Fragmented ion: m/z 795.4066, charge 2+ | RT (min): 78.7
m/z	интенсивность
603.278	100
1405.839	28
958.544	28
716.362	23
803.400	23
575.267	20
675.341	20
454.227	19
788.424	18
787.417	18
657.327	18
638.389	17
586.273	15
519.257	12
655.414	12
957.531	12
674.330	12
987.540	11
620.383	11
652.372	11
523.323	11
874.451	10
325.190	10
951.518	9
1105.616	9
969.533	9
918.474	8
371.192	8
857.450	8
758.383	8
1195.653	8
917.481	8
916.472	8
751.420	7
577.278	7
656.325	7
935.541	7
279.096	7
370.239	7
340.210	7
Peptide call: TTDVTGVISLPAGVEM - probable, 90%
Elemental formula: C68H116N16O25S | Calculated mass: 1588.8018 Da | Explained intensity: 46% | Stretches of unproven order: T1-G6, P11-V14, E15-M16
Explained peaks:
- 279.096: y(2)
- 603.278: y(6)
- 716.362: y(7)
- 803.400: y(8)
- 916.472: y(9)
- 575.267: b(6)
- 674.330: b(7)
- 787.417: b(8)
- 874.451: b(9)
- 987.540: b(10)
- 656.325: b(7)-H2O
- 969.533: b(10)-H2O
- 454.227: int(PAGVE)
- 917.481: y(9)+i

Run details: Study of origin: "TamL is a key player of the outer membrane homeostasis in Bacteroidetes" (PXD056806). The analysed material came from Flavobacterium johnsoniae. Recorded for this sample: medium: CYE medium. Digested with trypsin. The instrument used was timsTOF Pro.